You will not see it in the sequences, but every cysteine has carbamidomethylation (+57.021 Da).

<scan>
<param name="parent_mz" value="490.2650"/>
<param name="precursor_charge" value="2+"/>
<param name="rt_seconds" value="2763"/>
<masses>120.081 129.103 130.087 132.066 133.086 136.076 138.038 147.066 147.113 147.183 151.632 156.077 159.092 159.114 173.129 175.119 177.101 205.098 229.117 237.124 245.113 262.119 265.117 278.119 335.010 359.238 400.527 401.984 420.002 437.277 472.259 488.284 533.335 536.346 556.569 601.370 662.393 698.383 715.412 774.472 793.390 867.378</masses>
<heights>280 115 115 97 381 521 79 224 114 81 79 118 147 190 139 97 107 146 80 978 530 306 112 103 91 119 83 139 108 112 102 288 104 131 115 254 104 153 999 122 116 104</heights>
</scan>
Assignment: TYNLEALR, probability 0.98
Theoretical neutral mass: 978.5134 Da; Precursor mass error: +2.0 ppm; Bonds covered: 5 of 7; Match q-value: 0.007; Neutral mass: 978.515 Da; Residues the ladder does not order: T1-Y2, A6-L7
What each peak is: {"715.412": "y6", "237.124": "a2", "136.076": "immonium Y", "488.284": "y4", "601.370": "y5", "698.383": "y6-NH3", "359.238": "y3", "265.117": "b2", "175.119": "y1"}

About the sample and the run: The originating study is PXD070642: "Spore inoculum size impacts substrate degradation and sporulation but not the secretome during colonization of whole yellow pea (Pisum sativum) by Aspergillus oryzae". The study's record names Lathyrus oleraceus and Aspergillus oryzae RIB40. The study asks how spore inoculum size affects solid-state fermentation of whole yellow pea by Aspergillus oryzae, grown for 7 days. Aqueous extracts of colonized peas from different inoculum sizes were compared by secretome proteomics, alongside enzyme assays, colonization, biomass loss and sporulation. Conditions of this sample: material: aqueous extract of colonized pea; time: 7 days; medium: whole yellow pea (solid-state fermentation). The protease here was trypsin. The measurements were made on Orbitrap Exploris 480.